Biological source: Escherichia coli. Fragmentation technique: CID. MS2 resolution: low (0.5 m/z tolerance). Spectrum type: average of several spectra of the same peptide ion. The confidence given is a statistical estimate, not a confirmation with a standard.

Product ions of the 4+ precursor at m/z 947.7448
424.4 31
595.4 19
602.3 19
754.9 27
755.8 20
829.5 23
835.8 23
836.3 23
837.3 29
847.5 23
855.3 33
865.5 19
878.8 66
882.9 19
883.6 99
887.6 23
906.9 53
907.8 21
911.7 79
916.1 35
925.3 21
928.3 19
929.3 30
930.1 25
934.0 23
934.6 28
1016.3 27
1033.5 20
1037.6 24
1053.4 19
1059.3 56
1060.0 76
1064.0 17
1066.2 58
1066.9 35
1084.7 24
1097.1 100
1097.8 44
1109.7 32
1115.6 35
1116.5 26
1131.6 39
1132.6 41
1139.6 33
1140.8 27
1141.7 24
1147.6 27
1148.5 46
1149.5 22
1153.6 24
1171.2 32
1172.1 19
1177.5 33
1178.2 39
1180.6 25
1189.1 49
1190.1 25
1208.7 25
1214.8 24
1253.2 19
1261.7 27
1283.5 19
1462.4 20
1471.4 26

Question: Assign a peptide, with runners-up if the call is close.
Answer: ELEKLENSLGGIKDMGGLPDALFVIDADHEHIAIK 99%

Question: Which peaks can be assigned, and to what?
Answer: y7++ at 424.4, b5-H2O at 595.4, b15++ or y7-H2O at 829.5, y7 at 847.5, y26+++ at 911.7, b18-H2O++ at 934.0, y9 at 1033.5, y19++ at 1037.6, y30+++ at 1059.3, y20++ at 1066.2, b21++ at 1084.7, y31+++ at 1097.1, b31+++ at 1115.6, y21++ at 1131.6, y10 at 1148.5, y10 M+1 at 1149.5, b11-NH3 or b32+++ at 1153.6, y22++ at 1189.1, b23++ or b34+++ at 1214.8, y23++ at 1253.2, y11 at 1261.7, b12 at 1283.5, b28-H2O++ at 1462.4, b28++ at 1471.4

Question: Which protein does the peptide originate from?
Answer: Small ribosomal subunit protein uS2 (rpsB, P0A7V0), residues 140 to 174.

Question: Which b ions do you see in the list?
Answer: b12, b21, b28 and b31.